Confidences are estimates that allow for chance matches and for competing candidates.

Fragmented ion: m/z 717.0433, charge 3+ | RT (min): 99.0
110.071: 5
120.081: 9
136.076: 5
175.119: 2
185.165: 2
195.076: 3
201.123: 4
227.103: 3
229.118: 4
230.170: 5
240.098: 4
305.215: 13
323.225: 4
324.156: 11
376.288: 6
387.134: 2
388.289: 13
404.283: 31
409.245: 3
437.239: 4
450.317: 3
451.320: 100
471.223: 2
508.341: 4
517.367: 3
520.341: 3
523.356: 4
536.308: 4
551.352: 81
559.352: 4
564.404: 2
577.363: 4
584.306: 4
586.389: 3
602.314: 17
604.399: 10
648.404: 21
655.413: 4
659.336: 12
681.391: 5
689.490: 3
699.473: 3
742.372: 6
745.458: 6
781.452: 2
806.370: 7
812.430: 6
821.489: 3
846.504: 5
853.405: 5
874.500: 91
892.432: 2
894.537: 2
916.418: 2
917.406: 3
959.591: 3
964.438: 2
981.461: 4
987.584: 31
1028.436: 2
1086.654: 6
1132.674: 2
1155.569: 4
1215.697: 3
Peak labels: 451.320 = y(1) +K[+304.2071] | 602.314 = y(2) +C[+47.9847] | 659.336 = y(3) +G | 806.370 = y(4) +M[+15.9949] | 404.283 = b(1) +[+304.2071]-V | 551.352 = b(2) +F | 648.404 = b(3) +P | 745.458 = b(4) +P | 874.500 = b(5) +E | 987.584 = b(6) +I | 1086.654 = b(7) +V | 1215.697 = b(8) +E | 584.306 = y(2)-H2O | 742.372 = y(4)-CH4SO | 917.406 = y(5)-NH3 | 376.288 = a(1) | 523.356 = a(2) | 846.504 = a(5) | 959.591 = a(6) | 201.123 = internal-VE-CO | 227.103 = internal-PE | 229.118 = internal-VE | 324.156 = internal-PPE | 437.239 = internal-PPEI | 471.223 = internal-FPPE | 536.308 = internal-PPEIV | 120.081 = imm F | 305.215 = cleaved tag
Proposed sequence: [+304.2071]-VFPPEIVEQM[+15.9949]GC[+47.9847]K[+304.2071]
Probability correct: 0.90
Modifications: a TMTpro tag on the N-terminus, oxidation on M10, trioxidation on C12 and a TMTpro tag on K13 | Molecular formula: C82[13C]14H155N17[15N]4O29S2 | Matched intensity: 78% | Cleavages seen: 12 of 12 | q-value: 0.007 | Protein match: Vesicle-fusing ATPase (Nsf, Q9QUL6) | Order not fixed by the main ion series: none

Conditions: Sample from Rattus norvegicus. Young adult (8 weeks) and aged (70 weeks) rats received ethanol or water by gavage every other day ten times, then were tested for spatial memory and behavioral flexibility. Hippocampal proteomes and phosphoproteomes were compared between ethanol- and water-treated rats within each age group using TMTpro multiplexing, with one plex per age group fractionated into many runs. Conditions of this sample: material: hippocampus; time: young adult (8 weeks old at start); tmt mix: ethanol gavage and water gavage rats; fraction: 1. Digested with trypsin. Data acquired on Q Exactive HF.